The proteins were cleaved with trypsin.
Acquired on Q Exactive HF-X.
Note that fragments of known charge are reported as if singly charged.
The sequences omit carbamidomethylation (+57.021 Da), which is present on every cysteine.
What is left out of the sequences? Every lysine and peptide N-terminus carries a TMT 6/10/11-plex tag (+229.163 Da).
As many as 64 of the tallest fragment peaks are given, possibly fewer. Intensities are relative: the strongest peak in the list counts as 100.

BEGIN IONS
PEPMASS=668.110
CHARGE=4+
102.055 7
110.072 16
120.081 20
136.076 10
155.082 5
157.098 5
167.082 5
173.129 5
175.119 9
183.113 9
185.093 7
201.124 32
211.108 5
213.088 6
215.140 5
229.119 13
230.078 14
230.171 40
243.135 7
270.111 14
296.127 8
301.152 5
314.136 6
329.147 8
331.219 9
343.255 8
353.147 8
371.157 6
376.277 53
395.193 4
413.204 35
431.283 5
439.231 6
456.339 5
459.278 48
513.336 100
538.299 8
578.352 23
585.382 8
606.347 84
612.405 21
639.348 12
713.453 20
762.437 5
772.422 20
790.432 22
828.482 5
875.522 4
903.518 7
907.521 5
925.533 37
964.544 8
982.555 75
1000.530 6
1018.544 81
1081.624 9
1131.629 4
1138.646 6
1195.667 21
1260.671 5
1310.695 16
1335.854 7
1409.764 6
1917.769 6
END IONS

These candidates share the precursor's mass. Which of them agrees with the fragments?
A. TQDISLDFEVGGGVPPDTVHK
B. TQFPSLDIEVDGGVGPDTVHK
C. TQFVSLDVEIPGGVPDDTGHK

Result: B, TQFPSLDIEVDGGVGPDTVHK.

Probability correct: 99%
Interpreted peaks: Imm-E at 102.055, Imm-H at 110.072, Imm-F at 120.081, internal GP at 155.082, internal GV at 157.098, internal PS-H2O at 167.082, internal SL-CO at 173.129, internal SL-H2O at 183.113, internal PS at 185.093, internal SL at 201.124, internal PD at 213.088, internal IE-CO at 215.140, internal LD at 229.119, internal DGG at 230.078, tag ion at 230.171, internal IE at 243.135, internal GPD at 270.111, internal PDT-H2O at 296.127, internal PDT at 314.136, internal VDGG at 329.147, b1 at 331.219, internal GPDT at 371.157, y1 at 376.277, internal PSLD at 413.204, a2 at 431.283, b2 at 459.278, y2 at 513.336, a3 at 578.352, b3 at 606.347, y3 at 612.405, y4 at 713.453, a5 at 762.437, b5-H2O at 772.422, b5 at 790.432, y5 at 828.482, a6 at 875.522, b6 at 903.518, y6-H2O at 907.521, y6 at 925.533, y7-H2O at 964.544, y7 at 982.555, b7-H2O at 1000.530, b7 at 1018.544, y8 at 1081.624, b8 at 1131.629, y9 at 1138.646, y10 at 1195.667, b9 at 1260.671, y11 at 1310.695, y12 at 1409.764